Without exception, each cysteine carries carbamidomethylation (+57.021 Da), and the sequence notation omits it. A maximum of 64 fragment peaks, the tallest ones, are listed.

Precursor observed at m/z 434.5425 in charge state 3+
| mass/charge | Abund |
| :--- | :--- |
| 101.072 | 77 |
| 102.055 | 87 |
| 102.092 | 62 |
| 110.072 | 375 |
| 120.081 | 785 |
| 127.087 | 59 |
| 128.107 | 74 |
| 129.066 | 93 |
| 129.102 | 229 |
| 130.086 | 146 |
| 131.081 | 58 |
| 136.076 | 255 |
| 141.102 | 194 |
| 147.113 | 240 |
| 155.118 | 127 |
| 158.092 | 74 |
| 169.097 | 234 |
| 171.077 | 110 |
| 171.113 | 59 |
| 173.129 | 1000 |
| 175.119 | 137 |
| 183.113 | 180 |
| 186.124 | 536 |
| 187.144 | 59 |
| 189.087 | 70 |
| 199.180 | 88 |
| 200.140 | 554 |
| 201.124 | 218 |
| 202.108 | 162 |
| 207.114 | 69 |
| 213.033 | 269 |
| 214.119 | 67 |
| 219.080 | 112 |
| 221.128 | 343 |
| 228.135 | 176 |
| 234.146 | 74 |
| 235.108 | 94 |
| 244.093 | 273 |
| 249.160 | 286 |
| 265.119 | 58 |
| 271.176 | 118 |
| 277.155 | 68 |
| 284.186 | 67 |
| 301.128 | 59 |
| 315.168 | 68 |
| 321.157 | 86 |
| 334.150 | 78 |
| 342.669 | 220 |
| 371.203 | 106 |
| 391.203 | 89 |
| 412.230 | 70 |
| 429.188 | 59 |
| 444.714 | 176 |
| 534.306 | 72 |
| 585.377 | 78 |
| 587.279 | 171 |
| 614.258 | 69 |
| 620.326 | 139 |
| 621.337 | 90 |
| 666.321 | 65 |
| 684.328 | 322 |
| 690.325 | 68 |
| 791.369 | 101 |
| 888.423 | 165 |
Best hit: NLAGDFPSEHSK (95%)
Precursor error: +0.7 ppm | Bond coverage: 6 of 11 | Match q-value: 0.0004 | From protein: Protein pat-12 (pat-12, Q95QA6) | Position in protein: 115-126 | Observed mass: 1300.606 Da
Identified fragments: 102.055: immonium E | 110.072: immonium H | 120.081: immonium F | 129.102: y1-18 | 130.086: y1-17 | 147.113: y1 | 200.140: a2 | 228.135: b2 | 234.146: y2 | 244.093: int(AGD) | 271.176: a3 | 342.669: y6^2 | 371.203: y3 | 587.279: y5 | 666.321: y6-18 | 684.328: y6

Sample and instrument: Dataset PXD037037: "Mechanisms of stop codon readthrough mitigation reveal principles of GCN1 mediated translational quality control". The study covers Caenorhabditis elegans and Homo sapiens. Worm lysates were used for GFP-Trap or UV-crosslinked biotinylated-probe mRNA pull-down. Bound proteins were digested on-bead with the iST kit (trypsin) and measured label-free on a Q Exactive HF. The protein sample was treated with trypsin for digestion. The instrument was Q Exactive HF, and the fragmentation method was HCD.